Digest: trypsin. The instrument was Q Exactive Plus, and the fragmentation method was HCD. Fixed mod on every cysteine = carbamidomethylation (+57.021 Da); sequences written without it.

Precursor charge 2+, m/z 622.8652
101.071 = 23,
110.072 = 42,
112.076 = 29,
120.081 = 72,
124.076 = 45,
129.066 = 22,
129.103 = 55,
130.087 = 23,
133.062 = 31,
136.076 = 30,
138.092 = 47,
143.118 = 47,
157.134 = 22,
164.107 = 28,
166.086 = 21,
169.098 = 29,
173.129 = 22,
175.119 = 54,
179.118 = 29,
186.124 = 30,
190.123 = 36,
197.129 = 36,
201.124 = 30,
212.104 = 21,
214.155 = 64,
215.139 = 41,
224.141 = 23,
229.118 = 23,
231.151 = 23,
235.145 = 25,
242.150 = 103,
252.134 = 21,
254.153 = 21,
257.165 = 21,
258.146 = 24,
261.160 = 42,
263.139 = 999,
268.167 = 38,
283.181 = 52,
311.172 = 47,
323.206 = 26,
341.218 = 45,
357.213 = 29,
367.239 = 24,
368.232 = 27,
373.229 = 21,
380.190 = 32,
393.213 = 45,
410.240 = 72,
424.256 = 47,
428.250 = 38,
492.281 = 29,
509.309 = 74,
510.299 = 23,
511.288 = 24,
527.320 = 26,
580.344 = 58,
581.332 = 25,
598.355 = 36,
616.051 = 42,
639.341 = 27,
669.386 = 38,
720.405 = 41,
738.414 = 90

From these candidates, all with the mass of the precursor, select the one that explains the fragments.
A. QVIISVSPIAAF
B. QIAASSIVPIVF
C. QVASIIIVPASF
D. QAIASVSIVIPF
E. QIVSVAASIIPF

Best fit: E
Counting the matched b and y ions gives 2 for A, 2 for B, 1 for C, 2 for D and 7 for E.

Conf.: very strong
Peak labels: a1 = 101.07, imm(F) = 120.08, y1 = 166.09, int(SI-CO) = 173.13, int(SI) = 201.12, a2 = 214.16, b2-H2O = 224.14, b2 = 242.15, int(SVA) = 258.15, y2 = 263.14, b3-H2O = 323.21, b3 = 341.22, int(VSVA) = 357.21, b4-H2O = 410.24, b4 = 428.25, b5-H2O = 509.31, b5 = 527.32, b6-H2O = 580.34, b6-NH3 = 581.33, b6 = 598.36, b8-H2O = 738.41